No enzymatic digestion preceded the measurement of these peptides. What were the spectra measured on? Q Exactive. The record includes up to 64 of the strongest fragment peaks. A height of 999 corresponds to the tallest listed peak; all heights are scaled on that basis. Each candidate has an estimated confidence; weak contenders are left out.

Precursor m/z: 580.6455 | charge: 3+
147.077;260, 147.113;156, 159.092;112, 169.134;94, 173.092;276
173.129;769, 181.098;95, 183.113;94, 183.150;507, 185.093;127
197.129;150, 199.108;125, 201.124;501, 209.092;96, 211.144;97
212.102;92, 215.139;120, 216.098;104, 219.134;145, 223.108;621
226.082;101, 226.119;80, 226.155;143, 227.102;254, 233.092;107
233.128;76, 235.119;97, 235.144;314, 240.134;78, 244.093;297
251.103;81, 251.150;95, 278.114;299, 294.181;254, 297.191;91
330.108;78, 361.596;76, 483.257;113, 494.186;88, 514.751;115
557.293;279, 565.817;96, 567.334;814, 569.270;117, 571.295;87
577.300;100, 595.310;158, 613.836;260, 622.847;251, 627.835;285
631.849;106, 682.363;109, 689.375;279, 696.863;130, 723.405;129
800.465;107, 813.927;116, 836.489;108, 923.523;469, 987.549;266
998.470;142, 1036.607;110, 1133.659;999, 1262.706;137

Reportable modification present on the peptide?
No, none to report.

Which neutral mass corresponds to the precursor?
Take the m/z, subtract 1.00728, multiply what remains by 3, and you get 1738.915 Da.

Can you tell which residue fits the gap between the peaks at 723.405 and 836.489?
Difference 113.084, in line with leucine or isoleucine (L/I) (residue mass 113.084).

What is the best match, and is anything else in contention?
  LSYNEPLSLKTEAFK (confidence 0.99)

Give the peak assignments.
147.11 y1, 173.13 a2, 183.11 y3^2, 183.15 int. PL-28, 199.11 int. EP-28, 201.12 b2, 209.09 int. EP-18, 211.14 int. PL, 216.10 int. NE-28, 223.11 int. SY-28, 226.08 int. NE-18, 227.10 int. EP, 233.09 int. SY-18, 244.09 int. NE, 251.10 int. SY, 278.11 int. YN, 294.18 y2, 494.19 int. SYNE, 567.33 y10^2, 577.30 y5-18, 595.31 y5, 622.85 y11-18^2, 631.85 y11^2, 723.41 y6, 813.93 y14^2, 836.49 y7, 923.52 y8, 1036.61 y9, 1133.66 y10, 1262.71 y11

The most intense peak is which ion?
At m/z 1133.659: y10, corresponding to the last 10 residues (PLSLKTEAFK), charge 1+.

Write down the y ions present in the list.
y1, y2, y3, y5, y6, y7, y8, y9, y10, y11 and y14.